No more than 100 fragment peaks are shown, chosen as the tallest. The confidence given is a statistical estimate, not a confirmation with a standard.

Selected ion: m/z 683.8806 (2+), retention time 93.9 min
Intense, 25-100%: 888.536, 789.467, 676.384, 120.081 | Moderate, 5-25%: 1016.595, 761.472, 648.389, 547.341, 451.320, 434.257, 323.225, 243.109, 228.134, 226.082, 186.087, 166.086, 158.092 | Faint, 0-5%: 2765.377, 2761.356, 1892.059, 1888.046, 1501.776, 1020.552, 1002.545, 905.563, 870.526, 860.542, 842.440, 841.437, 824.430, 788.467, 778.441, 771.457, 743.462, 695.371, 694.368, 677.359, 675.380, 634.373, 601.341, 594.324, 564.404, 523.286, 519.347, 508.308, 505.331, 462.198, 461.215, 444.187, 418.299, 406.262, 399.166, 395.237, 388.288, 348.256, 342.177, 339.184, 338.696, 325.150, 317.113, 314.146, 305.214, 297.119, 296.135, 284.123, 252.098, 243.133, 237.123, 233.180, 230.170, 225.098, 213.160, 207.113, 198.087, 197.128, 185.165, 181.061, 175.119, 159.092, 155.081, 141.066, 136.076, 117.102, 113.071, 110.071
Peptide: [+304.2071]-ELELVQNAF, firm, 99%
Modified residues: a TMTpro tag on the N-terminus | Formula: C56[13C]7H100N12[15N]2O19 | Theoretical neutral mass: 1365.7465 Da | Precursor error: +0.1 ppm | Taxon: Rattus norvegicus | Residues whose order the peaks leave open: none
Fragment matches: b4 at 789.467, b3 at 676.384, b5 at 888.536, imm(F) at 120.081, b1 at 434.257, b2 at 547.341, a4 at 761.472, QN internal at 243.109, NA-CO internal at 158.092, NA internal at 186.087, VQ internal at 228.134, b6 at 1016.595, y1 at 166.086, a3 at 648.389, a5 at 860.542, QNA internal at 314.146, tag ion at 305.214, y2 at 237.123, b4-H2O at 771.457, y4-H2O at 461.215, LV-CO internal at 185.165, VQN internal at 342.177, b5-H2O at 870.526, LV internal at 213.160, a1 at 406.262, a2 at 519.347, LE internal at 243.133, y4-NH3 at 462.198

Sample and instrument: The sample material stems from Rattus norvegicus. Recorded for this sample: material: hippocampus; time: aged (70 weeks old at start); tmt mix: ethanol gavage and water gavage rats; fraction: 19. Peptides were produced with trypsin as the protease. MS used: Q Exactive HF.